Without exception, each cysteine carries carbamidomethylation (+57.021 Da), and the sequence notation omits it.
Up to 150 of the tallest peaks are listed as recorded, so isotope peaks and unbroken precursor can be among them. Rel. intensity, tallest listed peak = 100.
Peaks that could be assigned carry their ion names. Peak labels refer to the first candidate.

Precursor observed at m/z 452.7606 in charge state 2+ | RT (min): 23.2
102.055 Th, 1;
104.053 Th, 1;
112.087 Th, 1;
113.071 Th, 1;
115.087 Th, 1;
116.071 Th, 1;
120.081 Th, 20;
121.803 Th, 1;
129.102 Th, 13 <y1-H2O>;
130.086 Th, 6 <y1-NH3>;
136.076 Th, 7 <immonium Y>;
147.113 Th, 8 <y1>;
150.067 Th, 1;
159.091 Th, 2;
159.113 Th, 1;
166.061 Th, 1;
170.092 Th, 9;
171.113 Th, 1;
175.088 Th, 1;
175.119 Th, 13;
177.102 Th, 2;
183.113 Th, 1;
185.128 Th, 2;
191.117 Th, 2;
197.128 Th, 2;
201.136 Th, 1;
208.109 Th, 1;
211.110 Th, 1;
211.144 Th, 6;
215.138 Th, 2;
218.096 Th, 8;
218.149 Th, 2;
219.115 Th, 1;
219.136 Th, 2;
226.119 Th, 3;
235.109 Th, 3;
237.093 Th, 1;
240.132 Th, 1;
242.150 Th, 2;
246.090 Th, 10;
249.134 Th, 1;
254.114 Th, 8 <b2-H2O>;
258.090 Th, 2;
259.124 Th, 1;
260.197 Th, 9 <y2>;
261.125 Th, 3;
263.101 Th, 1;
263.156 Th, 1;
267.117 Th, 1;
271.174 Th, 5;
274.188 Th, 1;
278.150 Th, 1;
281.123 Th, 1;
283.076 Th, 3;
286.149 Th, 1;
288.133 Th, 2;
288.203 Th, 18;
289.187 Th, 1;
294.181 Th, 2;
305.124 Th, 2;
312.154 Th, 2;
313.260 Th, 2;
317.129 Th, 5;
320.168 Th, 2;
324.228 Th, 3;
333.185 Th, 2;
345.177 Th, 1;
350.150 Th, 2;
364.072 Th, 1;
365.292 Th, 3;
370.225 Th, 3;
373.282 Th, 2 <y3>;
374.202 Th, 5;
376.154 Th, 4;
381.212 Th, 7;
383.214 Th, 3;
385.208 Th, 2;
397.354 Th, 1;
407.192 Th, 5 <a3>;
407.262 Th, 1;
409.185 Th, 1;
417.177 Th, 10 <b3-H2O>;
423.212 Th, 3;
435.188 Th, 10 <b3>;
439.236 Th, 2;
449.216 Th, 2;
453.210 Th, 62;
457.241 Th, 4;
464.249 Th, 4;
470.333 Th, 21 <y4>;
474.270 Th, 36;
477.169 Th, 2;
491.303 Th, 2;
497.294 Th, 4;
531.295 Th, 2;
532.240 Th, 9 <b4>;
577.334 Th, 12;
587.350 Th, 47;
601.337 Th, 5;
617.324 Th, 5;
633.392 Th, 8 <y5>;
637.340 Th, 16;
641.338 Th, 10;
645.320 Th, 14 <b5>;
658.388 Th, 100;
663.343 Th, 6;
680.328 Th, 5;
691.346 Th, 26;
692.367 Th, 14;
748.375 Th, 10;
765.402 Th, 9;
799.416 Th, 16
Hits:
#1 [+27.9949]-DKYPLLK | 80%
Observed mass: 903.507 Da

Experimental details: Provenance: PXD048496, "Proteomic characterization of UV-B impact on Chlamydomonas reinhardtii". Organism(s): Chlamydomonas reinhardtii. Sample details: material: cells, membrane-enriched pellet; treatment: control (UV-B blocked); time: 16 h; medium: High Salt Medium. The protease here was trypsin. Recorded on Q Exactive HF.